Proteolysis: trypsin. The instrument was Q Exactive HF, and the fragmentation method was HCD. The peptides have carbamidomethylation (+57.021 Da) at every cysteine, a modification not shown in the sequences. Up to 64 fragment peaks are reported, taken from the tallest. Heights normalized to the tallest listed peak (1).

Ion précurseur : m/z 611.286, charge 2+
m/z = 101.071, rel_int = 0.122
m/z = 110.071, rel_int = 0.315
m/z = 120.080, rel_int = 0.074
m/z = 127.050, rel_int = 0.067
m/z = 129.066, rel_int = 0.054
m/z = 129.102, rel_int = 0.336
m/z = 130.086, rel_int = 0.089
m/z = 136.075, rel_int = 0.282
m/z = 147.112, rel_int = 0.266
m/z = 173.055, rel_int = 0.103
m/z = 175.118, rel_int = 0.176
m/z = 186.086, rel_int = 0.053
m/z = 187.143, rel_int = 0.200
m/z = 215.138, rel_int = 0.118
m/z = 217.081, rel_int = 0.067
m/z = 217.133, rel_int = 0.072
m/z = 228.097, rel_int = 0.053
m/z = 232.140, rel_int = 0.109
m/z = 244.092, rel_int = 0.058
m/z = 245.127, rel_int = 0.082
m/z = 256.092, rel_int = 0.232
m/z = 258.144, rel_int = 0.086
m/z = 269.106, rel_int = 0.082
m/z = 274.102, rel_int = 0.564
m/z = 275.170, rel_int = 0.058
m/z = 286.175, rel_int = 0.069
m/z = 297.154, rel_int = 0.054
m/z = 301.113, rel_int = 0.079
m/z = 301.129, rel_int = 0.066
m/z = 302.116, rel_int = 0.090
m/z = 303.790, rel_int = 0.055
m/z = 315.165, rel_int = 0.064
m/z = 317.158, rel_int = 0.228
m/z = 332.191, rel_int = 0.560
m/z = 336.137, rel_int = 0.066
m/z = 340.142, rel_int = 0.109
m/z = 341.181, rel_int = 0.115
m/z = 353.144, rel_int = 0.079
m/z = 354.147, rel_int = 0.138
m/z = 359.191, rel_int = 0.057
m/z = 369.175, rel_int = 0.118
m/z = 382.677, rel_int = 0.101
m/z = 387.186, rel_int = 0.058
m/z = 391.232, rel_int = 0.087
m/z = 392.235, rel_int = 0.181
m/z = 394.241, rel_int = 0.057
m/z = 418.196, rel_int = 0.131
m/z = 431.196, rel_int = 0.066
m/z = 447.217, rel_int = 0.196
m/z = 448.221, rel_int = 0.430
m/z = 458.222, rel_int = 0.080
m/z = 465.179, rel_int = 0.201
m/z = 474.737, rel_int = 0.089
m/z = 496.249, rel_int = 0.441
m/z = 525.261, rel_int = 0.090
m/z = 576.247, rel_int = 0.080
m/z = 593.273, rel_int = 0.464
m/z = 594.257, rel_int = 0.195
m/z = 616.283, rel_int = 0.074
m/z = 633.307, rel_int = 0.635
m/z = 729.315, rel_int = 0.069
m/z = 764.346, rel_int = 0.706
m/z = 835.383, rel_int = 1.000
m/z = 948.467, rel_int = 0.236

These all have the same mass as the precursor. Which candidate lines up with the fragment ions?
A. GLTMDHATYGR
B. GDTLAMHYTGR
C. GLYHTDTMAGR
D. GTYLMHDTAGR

Pick B, GDTLAMHYTGR. The number of matched b and y ions is 3 for A, 16 for B, 2 for C and 2 for D.

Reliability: very high
Marked peaks:
110.071	immonium H
136.075	immonium Y
173.055	b_2+
175.118	y_1+
187.143	internal-TL-CO
215.138	internal-TL
217.081	internal-DT
232.140	y_2+
256.092	b_3-H2O+
269.106	internal-MH
274.102	b_3+
286.175	internal-TLA
301.129	internal-HY
317.158	y_5++
340.142	internal-AMH
359.191	a_4+
369.175	b_4-H2O+
382.677	y_6++
387.186	b_4+
418.196	y_7++
458.222	b_5+
474.737	y_8++
496.249	y_4+
525.261	y_9++
616.283	y_5-NH3+
633.307	y_5+
764.346	y_6+
835.383	y_7+
948.467	y_8+